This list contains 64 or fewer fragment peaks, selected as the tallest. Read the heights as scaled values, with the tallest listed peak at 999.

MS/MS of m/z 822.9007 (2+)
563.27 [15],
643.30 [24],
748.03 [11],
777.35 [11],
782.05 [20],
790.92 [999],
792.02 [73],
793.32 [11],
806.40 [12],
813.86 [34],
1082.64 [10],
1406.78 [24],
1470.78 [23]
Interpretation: [+229.1629]-GASVVYM[+15.9949]EC[+57.0215]LDR
Match confidence: 90%
PTMs: a TMT 6/10/11-plex tag on the N-terminus, oxidation on M7 and carbamidomethylation on C9
Bond coverage: 4 of 11
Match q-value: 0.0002
Protein match: Small nuclear ribonucleoprotein G (PAPYR_4105, A0ABQ8UKH3)
Observed mass: 1643.787 Da
Residues whose order the peaks leave open: G1-V5, M7-E8, C9-D11
What each peak is: 813.86 is precursor-H2O++, 643.30 is b5+, 1470.78 is b11+, 563.27 is y4+, 806.40 is b6+, 1082.64 is b8+

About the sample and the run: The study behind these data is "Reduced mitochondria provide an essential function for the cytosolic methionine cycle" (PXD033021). Sample source (organism): Paratrimastix pyriformis. Sample details: material: cells; tmt channels: differential centrifugation subcellular fractions (LOPIT). Proteins were digested with trypsin. The instrument in this experiment was Orbitrap Fusion; ions were fragmented by CID. MS2 resolution: low (0.5 m/z tolerance).